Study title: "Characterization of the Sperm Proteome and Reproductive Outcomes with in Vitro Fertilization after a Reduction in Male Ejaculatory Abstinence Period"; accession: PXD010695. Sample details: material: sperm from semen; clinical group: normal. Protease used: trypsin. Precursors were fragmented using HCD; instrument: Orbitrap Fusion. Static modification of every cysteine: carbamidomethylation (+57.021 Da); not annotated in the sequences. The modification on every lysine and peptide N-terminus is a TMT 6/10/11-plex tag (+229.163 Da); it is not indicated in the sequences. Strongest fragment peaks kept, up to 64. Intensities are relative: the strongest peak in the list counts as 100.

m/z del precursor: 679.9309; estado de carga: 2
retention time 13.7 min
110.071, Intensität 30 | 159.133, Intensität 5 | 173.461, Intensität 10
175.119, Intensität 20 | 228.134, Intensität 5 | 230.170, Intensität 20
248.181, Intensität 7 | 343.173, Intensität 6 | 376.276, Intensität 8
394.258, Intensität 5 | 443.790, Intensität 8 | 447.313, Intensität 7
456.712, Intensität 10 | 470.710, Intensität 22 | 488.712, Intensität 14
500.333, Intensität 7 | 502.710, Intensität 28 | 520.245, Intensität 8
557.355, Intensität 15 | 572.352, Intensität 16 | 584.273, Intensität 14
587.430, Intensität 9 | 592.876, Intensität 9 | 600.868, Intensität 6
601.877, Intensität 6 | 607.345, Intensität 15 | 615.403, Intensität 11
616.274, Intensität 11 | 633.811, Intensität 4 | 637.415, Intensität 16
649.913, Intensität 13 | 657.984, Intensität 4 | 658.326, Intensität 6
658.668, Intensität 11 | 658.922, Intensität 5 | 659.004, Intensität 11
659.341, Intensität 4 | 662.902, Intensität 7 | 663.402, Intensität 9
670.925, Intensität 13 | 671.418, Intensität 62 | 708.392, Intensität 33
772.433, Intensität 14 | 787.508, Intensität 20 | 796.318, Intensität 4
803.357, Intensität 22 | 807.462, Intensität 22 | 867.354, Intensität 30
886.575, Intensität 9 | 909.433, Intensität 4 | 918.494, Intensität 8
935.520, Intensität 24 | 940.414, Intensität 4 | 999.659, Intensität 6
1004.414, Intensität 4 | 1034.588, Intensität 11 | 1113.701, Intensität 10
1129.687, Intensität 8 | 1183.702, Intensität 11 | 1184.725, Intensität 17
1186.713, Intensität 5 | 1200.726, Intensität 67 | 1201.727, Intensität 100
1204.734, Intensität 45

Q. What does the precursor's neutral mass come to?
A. By the relation M = (m/z − 1.00728) × 2, M is 1357.847 Da.

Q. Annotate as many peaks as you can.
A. {"175.119": "y1", "230.170": "cleaved tag", "343.173": "y3-NH3", "443.790": "b4++", "500.333": "b5++", "557.355": "b6++", "572.352": "y5", "587.430": "b1", "592.876": "b7++", "670.925": "precursor-H2O++", "671.418": "precursor-NH3++", "772.433": "y7", "787.508": "b3", "886.575": "b4", "999.659": "b5", "1113.701": "b6"}

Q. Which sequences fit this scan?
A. KAEVINAR
Probability correct: 99%
Probably mixed in: M[+15.9949]DCSGAHVQVTCAK [z=3] - y1 376.276, y2 447.313, y3 607.345, y4 708.392, b5 796.318, y5 807.462, b6 867.354, y6 935.520, b7 1004.414, y7 1034.588